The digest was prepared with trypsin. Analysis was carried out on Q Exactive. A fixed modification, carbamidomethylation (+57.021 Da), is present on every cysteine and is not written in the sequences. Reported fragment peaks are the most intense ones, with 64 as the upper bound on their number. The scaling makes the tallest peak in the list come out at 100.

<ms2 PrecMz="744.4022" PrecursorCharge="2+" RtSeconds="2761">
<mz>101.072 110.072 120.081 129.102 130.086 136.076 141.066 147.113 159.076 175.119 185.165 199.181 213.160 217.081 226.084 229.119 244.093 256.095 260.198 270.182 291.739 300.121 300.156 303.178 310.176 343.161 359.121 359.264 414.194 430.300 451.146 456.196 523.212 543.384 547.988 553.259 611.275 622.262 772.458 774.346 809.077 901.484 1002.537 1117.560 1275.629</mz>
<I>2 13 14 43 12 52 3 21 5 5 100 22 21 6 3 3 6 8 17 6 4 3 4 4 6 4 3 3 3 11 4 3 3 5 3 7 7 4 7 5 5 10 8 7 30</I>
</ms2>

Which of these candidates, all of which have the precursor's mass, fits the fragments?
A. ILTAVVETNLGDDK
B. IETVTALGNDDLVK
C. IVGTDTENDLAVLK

(C)

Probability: 0.99
Annotated peaks:
ion	m/z
y1	147.113
y2	260.198
y3	359.264
y4	430.300
y5	543.384
y7	772.458
y8	901.484
y9	1002.537
y10	1117.560
y12	1275.629
b2	213.160
b3	270.182
y1-H2O	129.102
y1-NH3	130.086
a2	185.165
internal GT-H2O	141.066
internal GT	159.076
internal TD	217.081
internal DL	229.119
internal EN	244.093
internal DLA	300.156
internal NDL	343.161
internal END	359.121
internal NDLA	414.194